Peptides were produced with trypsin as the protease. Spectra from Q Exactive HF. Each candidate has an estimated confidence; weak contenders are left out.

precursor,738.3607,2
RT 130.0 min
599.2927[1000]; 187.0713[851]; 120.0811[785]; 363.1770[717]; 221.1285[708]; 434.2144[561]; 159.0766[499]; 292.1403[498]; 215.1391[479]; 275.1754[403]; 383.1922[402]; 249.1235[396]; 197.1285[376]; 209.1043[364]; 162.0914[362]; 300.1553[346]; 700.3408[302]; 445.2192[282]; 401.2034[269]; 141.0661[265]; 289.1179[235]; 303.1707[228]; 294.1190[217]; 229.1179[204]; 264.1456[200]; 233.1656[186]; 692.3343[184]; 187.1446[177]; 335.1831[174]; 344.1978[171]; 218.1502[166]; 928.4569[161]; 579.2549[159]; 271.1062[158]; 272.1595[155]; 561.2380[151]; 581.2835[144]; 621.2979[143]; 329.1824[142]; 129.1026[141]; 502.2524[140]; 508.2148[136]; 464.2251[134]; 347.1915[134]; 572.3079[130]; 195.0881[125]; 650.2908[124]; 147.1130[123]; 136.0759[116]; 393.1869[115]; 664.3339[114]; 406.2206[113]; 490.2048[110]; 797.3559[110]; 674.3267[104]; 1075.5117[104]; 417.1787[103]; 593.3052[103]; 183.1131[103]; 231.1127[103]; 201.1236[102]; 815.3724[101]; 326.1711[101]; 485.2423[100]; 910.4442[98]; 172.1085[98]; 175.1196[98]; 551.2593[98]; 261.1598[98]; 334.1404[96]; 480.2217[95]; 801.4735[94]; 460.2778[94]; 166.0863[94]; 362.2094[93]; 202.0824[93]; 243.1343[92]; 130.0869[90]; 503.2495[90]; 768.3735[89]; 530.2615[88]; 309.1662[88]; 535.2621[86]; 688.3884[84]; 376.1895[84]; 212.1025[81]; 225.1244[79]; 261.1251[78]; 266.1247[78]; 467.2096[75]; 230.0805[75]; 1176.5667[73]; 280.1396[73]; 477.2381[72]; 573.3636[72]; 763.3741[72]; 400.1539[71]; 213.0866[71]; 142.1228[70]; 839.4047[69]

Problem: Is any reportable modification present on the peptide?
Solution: The answer is no.

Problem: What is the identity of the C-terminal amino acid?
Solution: F, phenylalanine.

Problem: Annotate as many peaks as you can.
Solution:
166.0863	y1 +F
445.2192	y4 +HAA
599.2927	y6 +PG
700.3408	y7 +T
815.3724	y8 +D
928.4569	y9 +L
1075.5117	y10 +F
1176.5667	y11 +T
187.0713	b2 +GE
300.1553	b3 +I
401.2034	b4 +T
797.3559	y8-H2O
910.4442	y9-H2O
383.1922	b4-H2O
530.2615	b5-H2O
159.0766	a2
272.1595	a3
266.1247	internal GHA
280.1396	internal HAA
292.1403	internal PGH
344.1978	internal ITF-H2O
362.2094	internal ITF
363.1770	internal PGHA
376.1895	internal FLD
393.1869	internal TPGH
434.2144	internal PGHAA
120.0811	imm F

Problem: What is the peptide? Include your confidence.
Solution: GEITFLDTPGHAAF (near certain, 99%)

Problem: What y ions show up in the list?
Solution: y1, y4, y6, y7, y8, y9, y10 and y11.

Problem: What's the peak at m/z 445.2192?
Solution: Ion y4 is the peak at m/z 445.2192: the last 4 residues (HAAF), charge 1+.

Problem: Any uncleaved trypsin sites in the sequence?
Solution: Count: 0.

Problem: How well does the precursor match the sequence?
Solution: The deviation from the calculated m/z of 738.3619 is -1.6 ppm.